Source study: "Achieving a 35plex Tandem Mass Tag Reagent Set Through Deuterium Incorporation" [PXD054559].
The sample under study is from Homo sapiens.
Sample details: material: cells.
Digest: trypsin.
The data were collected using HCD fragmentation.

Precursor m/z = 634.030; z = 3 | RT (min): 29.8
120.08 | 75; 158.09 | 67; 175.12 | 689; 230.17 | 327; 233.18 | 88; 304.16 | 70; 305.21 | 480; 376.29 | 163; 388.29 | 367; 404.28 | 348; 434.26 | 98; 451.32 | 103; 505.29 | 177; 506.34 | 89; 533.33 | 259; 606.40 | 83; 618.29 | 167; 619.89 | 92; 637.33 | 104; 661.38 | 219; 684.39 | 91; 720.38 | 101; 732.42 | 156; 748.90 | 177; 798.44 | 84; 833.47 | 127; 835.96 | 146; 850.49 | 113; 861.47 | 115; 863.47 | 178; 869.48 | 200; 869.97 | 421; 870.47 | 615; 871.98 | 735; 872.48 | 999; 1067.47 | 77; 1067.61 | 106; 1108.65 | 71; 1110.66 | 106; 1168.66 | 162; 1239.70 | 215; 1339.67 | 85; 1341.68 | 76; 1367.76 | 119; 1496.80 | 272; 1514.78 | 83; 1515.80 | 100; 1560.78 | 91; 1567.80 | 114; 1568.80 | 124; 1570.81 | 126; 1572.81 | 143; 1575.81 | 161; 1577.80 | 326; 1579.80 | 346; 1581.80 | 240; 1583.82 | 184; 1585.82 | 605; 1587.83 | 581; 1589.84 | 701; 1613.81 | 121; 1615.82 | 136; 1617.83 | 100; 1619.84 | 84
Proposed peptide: (+304.21)-VEQATK(+304.21)PSFER
Estimated confidence: 0.99
Next best: none
PTMs: a TMTpro tag on the N-terminus and a TMTpro tag on K6 | Formula: C72[13C]14H140N18[15N]4O25 | Calculated monoisotopic mass: 1899.0711 Da | Intensity explained: 28% | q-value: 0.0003 | Organism: Homo sapiens | Observed mass: 1899.068 Da
Explained peaks: {"y1 +R": 175.12, "y2 +E": 304.16, "y6": 1067.61, "y7 +T": 1168.66, "y8 +A": 1239.70, "y9 +Q": 1367.76, "y9^2": 684.39, "y10 +E": 1496.80, "y10^2": 748.90, "b1 +(+304.21)-V": 404.28, "b2 +E": 533.33, "b3 +Q": 661.38, "b4 +A": 732.42, "b5 +T": 833.47, "y1-NH3": 158.09, "y5-NH3": 618.29, "a1": 376.29, "imm. F": 120.08, "intact tag": 305.21}